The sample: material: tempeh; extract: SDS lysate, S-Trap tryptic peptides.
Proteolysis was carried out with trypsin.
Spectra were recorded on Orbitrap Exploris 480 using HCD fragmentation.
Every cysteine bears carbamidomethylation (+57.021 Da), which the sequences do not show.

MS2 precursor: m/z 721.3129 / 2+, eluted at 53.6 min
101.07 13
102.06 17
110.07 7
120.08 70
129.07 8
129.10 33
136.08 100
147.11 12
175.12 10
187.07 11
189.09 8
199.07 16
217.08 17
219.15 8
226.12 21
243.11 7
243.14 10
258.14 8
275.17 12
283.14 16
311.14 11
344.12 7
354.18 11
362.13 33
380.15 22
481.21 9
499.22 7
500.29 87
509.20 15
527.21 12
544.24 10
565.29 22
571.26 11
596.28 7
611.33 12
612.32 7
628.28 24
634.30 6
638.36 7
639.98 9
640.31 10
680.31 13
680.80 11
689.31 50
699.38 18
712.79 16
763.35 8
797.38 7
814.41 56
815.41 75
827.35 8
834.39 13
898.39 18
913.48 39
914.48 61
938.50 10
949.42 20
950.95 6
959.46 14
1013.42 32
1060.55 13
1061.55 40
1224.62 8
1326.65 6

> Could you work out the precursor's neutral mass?
The calculation (m/z − 1.00728) × 2 returns 1440.611 Da.

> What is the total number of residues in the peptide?
Its length is 12 residues.

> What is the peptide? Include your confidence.
GENKDAM[+15.9949]DGWFR
Probability: 0.99

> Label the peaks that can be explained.
- E immonium, 102.06
- F immonium, 120.08
- y1, 175.12
- b2, 187.07
- b5-NH3, 527.21
- b5, 544.24
- y4, 565.29
- y9++, 571.26
- y10-CH4SO++, 596.28
- y10++, 628.28
- y5, 680.31
- precursor-CH4SO++, 689.31
- precursor-NH3++, 712.79
- y6-CH4SO, 763.35
- y6, 827.35
- y7-CH4SO, 834.39
- y7, 898.39
- y8-CH4SO, 949.42
- y8, 1013.42